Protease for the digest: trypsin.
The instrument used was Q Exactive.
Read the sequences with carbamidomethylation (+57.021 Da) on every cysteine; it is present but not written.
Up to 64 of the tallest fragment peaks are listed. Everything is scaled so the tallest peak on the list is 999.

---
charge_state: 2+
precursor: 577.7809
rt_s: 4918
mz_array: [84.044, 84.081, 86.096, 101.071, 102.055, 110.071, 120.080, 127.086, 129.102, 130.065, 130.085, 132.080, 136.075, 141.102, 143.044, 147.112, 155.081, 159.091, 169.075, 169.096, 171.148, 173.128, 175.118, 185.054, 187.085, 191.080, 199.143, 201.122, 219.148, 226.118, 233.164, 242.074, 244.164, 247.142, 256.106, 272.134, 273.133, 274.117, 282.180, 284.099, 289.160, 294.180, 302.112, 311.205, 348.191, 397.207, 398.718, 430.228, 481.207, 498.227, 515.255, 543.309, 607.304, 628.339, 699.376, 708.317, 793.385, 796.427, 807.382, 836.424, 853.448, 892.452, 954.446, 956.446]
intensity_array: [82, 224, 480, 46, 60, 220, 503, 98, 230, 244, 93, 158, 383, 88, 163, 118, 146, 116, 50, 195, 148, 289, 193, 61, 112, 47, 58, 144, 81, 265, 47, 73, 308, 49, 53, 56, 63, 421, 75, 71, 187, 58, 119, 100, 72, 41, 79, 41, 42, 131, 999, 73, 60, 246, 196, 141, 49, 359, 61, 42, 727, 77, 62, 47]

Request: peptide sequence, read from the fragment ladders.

The precursor at m/z 577.7809 with charge 2+ has a neutral mass of 1153.547 Da.

Series: y; read from: C-terminus; start: water plus a proton (19.018):
y1 175.118: +156.100 = R
y2 289.160: +114.042 = N
y4 515.255: +226.095 = a gap (could be E + P, in either order)
y5 628.339: +113.084 = L/I
y6 699.376: +71.037 = A
y7 796.427: +97.051 = P
y8 853.448: +57.021 = G
Difference between MH+ and the last y ion: 301.11 = a gap (could be D + W, in either order)

These steps get as far as <301.11>GPAL<226.095>NR, leaving the gaps open. Read L as L or I.

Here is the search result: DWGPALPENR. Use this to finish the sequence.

The gap of 301.11 is DW, calculated 301.106.
The gap of 226.095 is PE, calculated 226.095.
Calculated mass 1153.552 Da; observed 1153.547 Da.

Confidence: firm, 99%
Matched peaks:
imm(E-H2O): 84.044
imm(L/I): 86.096
imm(E): 102.055
internal GP-CO: 127.086
internal PA-CO: 141.102
internal GP: 155.081
imm(W): 159.091
internal PA: 169.096
y1: 175.118
internal GPA: 226.118
y2-NH3: 272.134
a2: 274.117
internal PAL: 282.180
b2-H2O: 284.099
y2: 289.160
b2: 302.112
y7++: 398.718
y4-NH3: 498.227
y4: 515.255
y5: 628.339
y6: 699.376
y7: 796.427
y8-NH3: 836.424
y8: 853.448